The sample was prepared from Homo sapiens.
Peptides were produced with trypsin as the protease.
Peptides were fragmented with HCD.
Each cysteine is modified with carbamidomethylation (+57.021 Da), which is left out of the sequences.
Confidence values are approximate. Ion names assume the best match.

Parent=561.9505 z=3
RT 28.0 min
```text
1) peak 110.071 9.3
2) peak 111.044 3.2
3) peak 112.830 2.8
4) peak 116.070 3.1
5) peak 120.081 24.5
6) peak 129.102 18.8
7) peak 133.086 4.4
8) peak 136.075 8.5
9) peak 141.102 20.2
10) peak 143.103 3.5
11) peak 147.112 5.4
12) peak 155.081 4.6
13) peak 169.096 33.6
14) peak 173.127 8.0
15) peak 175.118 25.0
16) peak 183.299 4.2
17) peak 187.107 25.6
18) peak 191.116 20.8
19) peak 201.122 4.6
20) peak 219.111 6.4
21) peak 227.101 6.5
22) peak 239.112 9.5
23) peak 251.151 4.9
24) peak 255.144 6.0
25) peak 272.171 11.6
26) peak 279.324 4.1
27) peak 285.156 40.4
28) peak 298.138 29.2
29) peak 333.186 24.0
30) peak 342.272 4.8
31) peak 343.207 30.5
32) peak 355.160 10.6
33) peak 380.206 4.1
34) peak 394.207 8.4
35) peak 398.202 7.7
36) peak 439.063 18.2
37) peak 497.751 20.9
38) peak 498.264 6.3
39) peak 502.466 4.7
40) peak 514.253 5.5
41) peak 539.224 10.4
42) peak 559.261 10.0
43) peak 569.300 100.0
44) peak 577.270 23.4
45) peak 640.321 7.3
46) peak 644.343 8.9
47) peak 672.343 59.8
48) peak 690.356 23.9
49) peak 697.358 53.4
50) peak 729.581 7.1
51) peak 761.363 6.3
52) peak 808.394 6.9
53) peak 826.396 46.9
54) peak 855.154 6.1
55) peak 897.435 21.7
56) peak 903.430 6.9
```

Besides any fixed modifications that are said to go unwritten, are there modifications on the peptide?
Modifications to report: none.

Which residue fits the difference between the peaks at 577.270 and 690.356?
The residue mass of leucine or isoleucine (L/I) is 113.084, which matches the gap of 113.086.

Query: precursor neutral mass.
The m/z less the proton mass (1.00728), all multiplied by 3, is 1682.830 Da.

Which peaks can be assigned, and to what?
ion	m/z
y1 +R	175.12
y2 +P	272.17
y3 +A	343.21
y5 +PE	569.30
y5^2+	285.16
y7 +GA	697.36
y8 +E	826.40
y9 +A	897.44
y10^2+ +P	497.75
b2 +HT	239.11
b6	577.27
b7 +L	690.36
b8^2+ +P	394.21
y2-NH3	255.14
y8-H2O	808.39
b6-H2O	559.26
b7-H2O	672.34
internal-PA-CO	141.10
internal-PG	155.08
internal-PA	169.10
internal-PE	227.10
internal-PAE	298.14
internal-PAEG	355.16
H immonium	110.07

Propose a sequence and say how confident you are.
HTPSPGLPAEGAPEAPR
Chance of being right: 0.99

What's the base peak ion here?
Ion y5 is the peak at m/z 569.300: the last 5 residues (PEAPR), charge 1+.